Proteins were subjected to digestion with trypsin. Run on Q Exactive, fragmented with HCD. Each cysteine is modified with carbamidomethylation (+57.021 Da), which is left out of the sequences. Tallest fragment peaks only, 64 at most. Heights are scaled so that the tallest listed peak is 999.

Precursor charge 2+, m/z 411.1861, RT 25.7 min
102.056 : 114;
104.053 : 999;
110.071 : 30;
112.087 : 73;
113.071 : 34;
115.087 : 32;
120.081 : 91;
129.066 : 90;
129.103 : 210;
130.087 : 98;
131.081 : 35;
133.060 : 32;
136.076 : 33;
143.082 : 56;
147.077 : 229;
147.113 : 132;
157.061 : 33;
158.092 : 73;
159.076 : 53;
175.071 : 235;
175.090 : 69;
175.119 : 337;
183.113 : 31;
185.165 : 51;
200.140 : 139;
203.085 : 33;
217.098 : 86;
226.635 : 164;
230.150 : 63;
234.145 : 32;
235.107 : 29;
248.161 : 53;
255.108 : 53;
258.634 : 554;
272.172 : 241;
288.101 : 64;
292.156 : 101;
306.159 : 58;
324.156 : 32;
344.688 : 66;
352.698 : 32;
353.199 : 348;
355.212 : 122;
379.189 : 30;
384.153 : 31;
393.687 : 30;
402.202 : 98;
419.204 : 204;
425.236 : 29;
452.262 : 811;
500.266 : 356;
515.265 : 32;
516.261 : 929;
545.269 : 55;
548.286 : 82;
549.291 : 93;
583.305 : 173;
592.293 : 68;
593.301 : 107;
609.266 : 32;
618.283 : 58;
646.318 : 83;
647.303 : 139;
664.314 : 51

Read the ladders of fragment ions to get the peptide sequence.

The precursor sits at m/z 411.1861 with charge 2+, so the neutral mass is 820.358 Da.

y fragments, read from the C-terminus, starting with one water and one proton (19.018):
y1 175.119: +156.101 = R
y3 419.204: +244.085 = a gap, perhaps D + E, or M(+15.99) + P
y4 516.261: +97.057 = P
y5 647.303: +131.042 = M
Step from the final y ion to the whole peptide (MH+): 174.06 = a mass that would fit S + S

Putting the steps together: {174.06}MP{244.085}R. This is not a full sequence.

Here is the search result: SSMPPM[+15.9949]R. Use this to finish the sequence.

- SS: calculated 174.064, observed 174.06
- PM[+15.9949]: calculated 244.088, observed 244.085
The peptide's calculated mass is 820.357 Da.

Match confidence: strong
Annotated peaks: 104.053 [Imm-M], 516.261 [y4+], 452.262 [y4-CH4SO+], 258.634 [y4++], 175.119 [y1+], 175.071 [b2+], 147.077 [a2+], 419.204 [y3+], 583.305 [y5-CH4SO+], 226.635 [y4-CH4SO++], 647.303 [y5+], 355.212 [y3-CH4SO+], 292.156 [y5-CH4SO++], 158.092 [y1-NH3+], 112.087 [Imm-R-NH3], 288.101 [b3-H2O+], 157.061 [b2-H2O+], 324.156 [y5++], 379.189 [p-CH4SO++]